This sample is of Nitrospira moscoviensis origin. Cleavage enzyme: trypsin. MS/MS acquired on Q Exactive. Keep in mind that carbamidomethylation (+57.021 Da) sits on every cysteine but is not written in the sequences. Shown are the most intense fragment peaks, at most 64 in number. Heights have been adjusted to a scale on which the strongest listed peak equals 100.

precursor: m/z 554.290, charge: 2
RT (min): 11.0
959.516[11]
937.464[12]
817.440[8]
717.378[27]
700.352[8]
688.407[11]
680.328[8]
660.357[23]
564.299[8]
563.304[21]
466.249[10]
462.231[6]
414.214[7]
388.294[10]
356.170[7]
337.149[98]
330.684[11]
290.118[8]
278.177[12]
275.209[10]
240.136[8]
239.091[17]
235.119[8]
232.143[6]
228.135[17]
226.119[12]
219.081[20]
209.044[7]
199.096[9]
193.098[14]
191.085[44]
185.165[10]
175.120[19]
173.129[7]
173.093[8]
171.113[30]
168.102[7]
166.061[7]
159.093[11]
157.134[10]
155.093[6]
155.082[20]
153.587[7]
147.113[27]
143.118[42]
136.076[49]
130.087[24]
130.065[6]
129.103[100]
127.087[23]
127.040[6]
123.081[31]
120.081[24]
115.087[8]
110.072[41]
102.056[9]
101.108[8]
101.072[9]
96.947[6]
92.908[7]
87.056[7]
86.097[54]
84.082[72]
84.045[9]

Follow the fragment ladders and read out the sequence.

The precursor m/z of 554.290 at charge 2+ translates to a neutral mass of 1106.565 Da.

y-ion series, C-terminus onward, starting at 19.018 (water plus a proton):
y1 175.120: +156.102 = R
y2 232.143: +57.023 = G
y4 466.249: +234.106 = a gap that may be A + Y, or F + S, or H + P (this step gives no order)
y5 563.304: +97.055 = P
y6 660.357: +97.053 = P
y7 717.378: +57.021 = G
y9 937.464: +220.086 = a gap that may be G + Y (this step gives no order)
How far from the last y ion to MH+? 170.11 = a gap that may be A + V, or G + L/I (this step gives no order)

From a start of one proton (1.007), the b ions read from the N-terminal end:
b2 171.113: +170.106 = a gap that may be A + V, or G + L/I (this step gives no order)
b3 228.135: +57.022 = G

The complement of y 717.378 lies 163.07 from b 228.135: Y

These singly charged ions give only part of the sequence: <170.106>GYGPP<234.106>GR.

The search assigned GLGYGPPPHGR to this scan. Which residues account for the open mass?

The gap of 170.106 is GL, calculated 170.106.
The gap of 234.106 is PH, calculated 234.112.
The whole peptide comes to 1106.562 Da, against 1106.565 measured.

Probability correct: 99%
Identified fragments: 86.10 [Imm-L/I]; 110.07 [Imm-H]; 136.08 [Imm-Y]; 143.12 [a2]; 171.11 [b2]; 175.12 [y1]; 228.14 [b3]; 232.14 [y2]; 330.68 [y6++]; 466.25 [y4]; 563.30 [y5]; 660.36 [y6]; 700.35 [y7-NH3]; 717.38 [y7]; 937.46 [y9]